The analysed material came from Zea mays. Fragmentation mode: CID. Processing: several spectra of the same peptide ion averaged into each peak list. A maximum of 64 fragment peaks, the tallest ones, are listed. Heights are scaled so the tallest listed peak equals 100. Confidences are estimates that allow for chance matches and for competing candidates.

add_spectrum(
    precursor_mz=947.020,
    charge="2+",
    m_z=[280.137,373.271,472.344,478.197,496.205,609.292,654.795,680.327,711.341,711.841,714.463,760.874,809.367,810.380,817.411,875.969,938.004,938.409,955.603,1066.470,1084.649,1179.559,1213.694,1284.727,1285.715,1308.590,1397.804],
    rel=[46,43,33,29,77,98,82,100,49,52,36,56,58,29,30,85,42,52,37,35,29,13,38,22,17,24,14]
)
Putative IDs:
* AAHSELAEEGAIEIVIIK: 0.99
Calculated mass: 1892.0255 Da
Ion assignments: 373.271 is y3; 472.344 is y4; 714.463 is y6; 955.603 is y9; 1084.649 is y10; 1213.694 is y11; 1284.727 is y12; 1397.804 is y13; 875.969 is y16²⁺; 280.137 is b3; 496.205 is b5; 609.292 is b6; 680.327 is b7; 809.367 is b8; 938.409 is b9; 1066.470 is b11; 1179.559 is b12; 1308.590 is b13; 654.795 is b13²⁺; 711.341 is b14²⁺; 760.874 is b15²⁺; 817.411 is b16²⁺; 478.197 is b5-H2O; 938.004 is prec-H2O²⁺; 711.841 is b14²⁺ isotope; 810.380 is b8 isotope; 1285.715 is y12 isotope